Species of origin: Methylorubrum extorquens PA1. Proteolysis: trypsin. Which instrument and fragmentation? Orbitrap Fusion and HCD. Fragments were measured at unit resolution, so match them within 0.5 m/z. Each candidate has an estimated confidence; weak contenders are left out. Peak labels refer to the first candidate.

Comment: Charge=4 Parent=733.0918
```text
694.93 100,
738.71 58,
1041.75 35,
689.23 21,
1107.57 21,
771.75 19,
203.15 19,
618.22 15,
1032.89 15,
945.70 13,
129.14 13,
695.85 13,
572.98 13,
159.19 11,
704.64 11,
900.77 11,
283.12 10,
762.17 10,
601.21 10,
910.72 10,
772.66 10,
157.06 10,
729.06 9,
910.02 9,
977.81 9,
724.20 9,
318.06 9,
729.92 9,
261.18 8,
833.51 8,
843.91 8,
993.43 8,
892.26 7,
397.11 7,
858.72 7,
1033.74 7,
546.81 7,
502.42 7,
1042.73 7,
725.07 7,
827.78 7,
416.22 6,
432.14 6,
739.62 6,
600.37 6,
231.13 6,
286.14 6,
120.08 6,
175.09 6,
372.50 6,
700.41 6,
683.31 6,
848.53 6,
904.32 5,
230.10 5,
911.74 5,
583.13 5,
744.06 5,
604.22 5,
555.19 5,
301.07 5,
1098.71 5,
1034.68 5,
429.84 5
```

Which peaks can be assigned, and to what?
imm(F) 120.08
y1-H2O 129.14
imm(W) 159.19
a2 175.09
b2 203.15
y2 261.18
b3 318.06
y6++ 372.50
y7++ 429.84
b4 432.14
y4 502.42
b5-H2O 600.37
b5 618.22
y18+++ 694.93
b6-NH3 700.41
y12++ or b12++ 704.64
prec-H2O++++ 729.06
y19+++ 738.71
y13++ or b13++ 762.17
y20+++ 771.75
y21+++ 833.51
b7 848.53
y7 858.72
y15++ 900.77
y23+++ 910.02
b16-H2O++ 910.72
y8 945.70
y18++ 1041.75

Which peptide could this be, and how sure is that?
  SDDNWVMPGKNYDSNNFSDLKQINK (99%)

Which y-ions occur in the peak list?
y2, y4, y6, y7, y8, y15, y18, y19, y20, y21 and y23.

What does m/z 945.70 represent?
m/z 945.70 is labelled y8, which refers to the last 8 residues (SDLKQINK), charge 1+.

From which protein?
Methanol dehydrogenase, alpha subunit (mxaF, A0A1P8QPB7), residues 37 to 61 (other genes whose proteins hold it: 1).

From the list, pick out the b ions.
b2, b3, b4, b5 and b7.